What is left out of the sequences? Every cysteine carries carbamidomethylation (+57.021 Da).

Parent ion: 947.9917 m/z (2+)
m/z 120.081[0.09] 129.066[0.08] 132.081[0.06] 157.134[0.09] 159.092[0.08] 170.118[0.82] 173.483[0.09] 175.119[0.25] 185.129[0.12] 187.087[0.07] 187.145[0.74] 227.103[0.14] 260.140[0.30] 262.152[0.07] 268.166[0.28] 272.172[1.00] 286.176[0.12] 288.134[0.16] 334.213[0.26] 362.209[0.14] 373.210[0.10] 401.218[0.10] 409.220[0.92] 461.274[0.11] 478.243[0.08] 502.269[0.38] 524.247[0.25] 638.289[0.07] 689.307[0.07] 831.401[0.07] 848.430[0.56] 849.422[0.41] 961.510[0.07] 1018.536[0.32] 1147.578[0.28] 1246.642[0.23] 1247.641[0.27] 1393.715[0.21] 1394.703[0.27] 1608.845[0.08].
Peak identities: 175.119 -> y_1 +R; 262.152 -> y_2 +S; 409.220 -> y_3 +F; 524.247 -> y_4 +D; 638.289 -> y_5 +N; 848.430 -> y_7 +PI; 961.510 -> y_8 +L; 1018.536 -> y_9 +G; 1147.578 -> y_10 +E; 1246.642 -> y_11 +V; 1393.715 -> y_12 +F; 288.134 -> b_2 +TW; 502.269 -> b_3 +K(+86.04); 831.401 -> y_7-NH3; 260.140 -> a_2; 268.166 -> internal GLP; 334.213 -> internal K(+86.04)F-CO; 362.209 -> internal K(+86.04)F; 401.218 -> internal WK(+86.04); 461.274 -> internal K(+86.04)FV; 120.081 -> immonium F; 159.092 -> immonium W; 1247.641 -> y_11 13C
Peptide call: TWK(+86.04)FVEGLPINDFSR
ID confidence: strong
Modified residues: hydroxyisobutyrylation on K3
Chemical formula: C89H131N21O25
Intensity explained: 56%
Cleavages seen: 12 of 14
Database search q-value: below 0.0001
Protein match: Malate dehydrogenase, cytoplasmic (Mdh1, P14152)
Observed mass: 1893.969 Da
Stretches of unproven order: T1-W2, P9-I10

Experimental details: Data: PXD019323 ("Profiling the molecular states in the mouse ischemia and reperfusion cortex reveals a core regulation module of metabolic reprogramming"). The sample material stems from Mus musculus. Cleavage enzyme: trypsin. Fragmentation was carried out by HCD, with Q Exactive Plus as the instrument.